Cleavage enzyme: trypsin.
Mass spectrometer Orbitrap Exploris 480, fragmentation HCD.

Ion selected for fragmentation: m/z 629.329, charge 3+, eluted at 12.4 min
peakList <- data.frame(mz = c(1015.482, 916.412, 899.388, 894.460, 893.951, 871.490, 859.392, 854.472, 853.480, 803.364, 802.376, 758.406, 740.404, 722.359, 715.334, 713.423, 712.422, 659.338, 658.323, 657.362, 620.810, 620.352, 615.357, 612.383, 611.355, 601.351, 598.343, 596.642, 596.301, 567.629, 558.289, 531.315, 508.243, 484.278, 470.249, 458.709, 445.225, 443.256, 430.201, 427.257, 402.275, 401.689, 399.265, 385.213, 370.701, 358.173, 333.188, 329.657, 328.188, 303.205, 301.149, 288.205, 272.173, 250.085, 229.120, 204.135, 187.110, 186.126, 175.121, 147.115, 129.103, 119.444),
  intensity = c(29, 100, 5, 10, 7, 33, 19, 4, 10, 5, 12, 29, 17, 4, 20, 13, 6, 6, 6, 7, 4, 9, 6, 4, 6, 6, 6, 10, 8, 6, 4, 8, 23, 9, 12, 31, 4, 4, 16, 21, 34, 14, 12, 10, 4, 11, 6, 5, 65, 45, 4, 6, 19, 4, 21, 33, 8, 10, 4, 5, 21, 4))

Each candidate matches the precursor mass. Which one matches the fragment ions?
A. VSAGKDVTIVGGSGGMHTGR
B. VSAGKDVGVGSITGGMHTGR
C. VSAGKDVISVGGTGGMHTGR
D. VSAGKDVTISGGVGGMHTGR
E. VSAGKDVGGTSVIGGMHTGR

Result: A, VSAGKDVTIVGGSGGMHTGR.

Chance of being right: 99%
Ion assignments:
y1	175.121
internal GK	186.126
b2	187.110
y5++	301.149
y6++	329.657
y3	333.188
y7++	358.173
b8-H2O++	370.701
y8++	401.689
y9++	430.201
b5	443.256
y10++	458.709
y4	470.249
y11++	508.243
b6	558.289
y19+++	596.301
b7	657.362
y6	658.323
y7	715.334
y15++	722.359
b8-H2O	740.404
b8	758.406
y8	802.376
b9-H2O	853.480
b9-NH3	854.472
y9	859.392
b9	871.490
y19++	893.951
y19++ M+1	894.460
y10-NH3	899.388
y10	916.412
y11	1015.482